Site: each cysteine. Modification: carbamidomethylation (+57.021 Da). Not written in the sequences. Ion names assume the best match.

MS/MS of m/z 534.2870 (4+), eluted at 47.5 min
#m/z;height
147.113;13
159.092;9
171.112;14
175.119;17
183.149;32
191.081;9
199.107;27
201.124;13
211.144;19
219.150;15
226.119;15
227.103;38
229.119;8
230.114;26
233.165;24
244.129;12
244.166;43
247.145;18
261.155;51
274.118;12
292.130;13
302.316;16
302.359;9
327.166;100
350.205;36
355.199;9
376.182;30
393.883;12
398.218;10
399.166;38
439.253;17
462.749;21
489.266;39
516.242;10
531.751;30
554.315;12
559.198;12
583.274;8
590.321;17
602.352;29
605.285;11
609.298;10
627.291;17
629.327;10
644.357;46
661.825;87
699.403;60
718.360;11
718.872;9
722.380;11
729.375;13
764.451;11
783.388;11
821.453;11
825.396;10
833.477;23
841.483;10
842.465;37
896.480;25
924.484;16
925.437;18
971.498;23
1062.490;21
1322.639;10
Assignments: b10++ = 661.825, y6 = 699.403, b2 = 261.155, y4 = 489.266, int(PWD) = 399.166, y6++ = 350.205, y3 = 376.182, y5 = 602.352, a2 = 233.165, b7++ = 462.749, int(DLPL) = 439.253, b7 = 924.484, y1 = 147.113, y2-NH3 = 244.129, b4 = 554.315, int(CPWD) = 559.198, b11++ = 718.360, b6 = 764.451, int(PWDLP) = 609.298, b10 = 1322.639, b3 = 398.218, imm. W = 159.092
Best match: IFHRPICPWDLPLLDNK (secure)
Modified residues: only the fixed ones
Theoretical neutral mass: 2133.1194 Da
Matched intensity: 40%
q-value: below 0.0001
From protein: Radial spokehead-like protein (QR46_1113, A0A132NYY2)
Measured neutral mass: 2133.119 Da
Residues the ladder does not order: I1-F2, P5-I6, P8-D10, D15-N16

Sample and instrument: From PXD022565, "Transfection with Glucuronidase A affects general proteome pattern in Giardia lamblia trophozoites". Sample source (organism): Giardia duodenalis assemblage B. Sample details: strain: WBC6; material: trophozoites; genotype: wild type (untransfected); medium: modified TYI-S-33. Digested with trypsin. Fragmentation: HCD; instrument: Q Exactive HF.